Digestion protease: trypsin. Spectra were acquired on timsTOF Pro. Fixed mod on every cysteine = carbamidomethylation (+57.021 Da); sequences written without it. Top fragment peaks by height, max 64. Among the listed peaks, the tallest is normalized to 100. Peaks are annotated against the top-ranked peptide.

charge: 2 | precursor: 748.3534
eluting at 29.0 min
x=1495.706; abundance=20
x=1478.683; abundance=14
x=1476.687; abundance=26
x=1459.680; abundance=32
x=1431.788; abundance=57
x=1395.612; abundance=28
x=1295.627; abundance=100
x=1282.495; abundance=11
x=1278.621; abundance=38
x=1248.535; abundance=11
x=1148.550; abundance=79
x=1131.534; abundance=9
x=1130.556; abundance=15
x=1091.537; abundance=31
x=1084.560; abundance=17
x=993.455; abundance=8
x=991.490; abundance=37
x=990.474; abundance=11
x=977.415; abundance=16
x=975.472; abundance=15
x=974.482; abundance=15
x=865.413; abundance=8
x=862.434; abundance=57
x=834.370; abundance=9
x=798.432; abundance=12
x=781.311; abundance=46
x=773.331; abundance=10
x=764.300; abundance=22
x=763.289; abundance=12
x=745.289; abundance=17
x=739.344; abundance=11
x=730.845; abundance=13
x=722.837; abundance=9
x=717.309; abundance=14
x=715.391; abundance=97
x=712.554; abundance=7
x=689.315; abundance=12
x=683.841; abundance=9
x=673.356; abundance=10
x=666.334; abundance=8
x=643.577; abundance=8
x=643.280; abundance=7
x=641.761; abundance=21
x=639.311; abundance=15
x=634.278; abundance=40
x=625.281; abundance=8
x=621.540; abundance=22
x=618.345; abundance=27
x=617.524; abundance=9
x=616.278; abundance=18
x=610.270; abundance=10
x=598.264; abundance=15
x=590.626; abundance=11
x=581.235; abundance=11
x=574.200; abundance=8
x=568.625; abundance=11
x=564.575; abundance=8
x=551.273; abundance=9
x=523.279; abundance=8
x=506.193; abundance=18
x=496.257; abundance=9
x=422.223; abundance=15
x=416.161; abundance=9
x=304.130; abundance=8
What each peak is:
422.223: y4
618.345: y6 +PV
715.391: y7 +P
862.434: y8 +M(+15.99)
990.474: y9 +Q
1091.537: y10 +T
1148.550: y11 +G
1295.627: y12 +F
683.841: y13^2+ +A
634.278: b6
781.311: b7 +M(+15.99)
1248.535: b12
798.432: y8-CH4SO
1084.560: y11-CH4SO
1130.556: y11-H2O
1131.534: y11-NH3
1278.621: y12-NH3
639.311: y12-H2O^2+
616.278: b6-H2O
763.289: b7-H2O
764.300: b7-NH3
739.344: precursor-H2O^2+
1495.706: precursor
Interpretation: EAFGTQM(+15.99)PPVSSTK
Reliability: confident, 99%
Modified residues: oxidation on M7 | Calculated mass: 1494.7024 Da | Precursor error: -6.8 ppm | Bonds covered: 10 of 13 | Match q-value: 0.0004 | Precursor neutral mass: 1494.692 Da | Order not fixed by the main ion series: P9-V10, T13-K14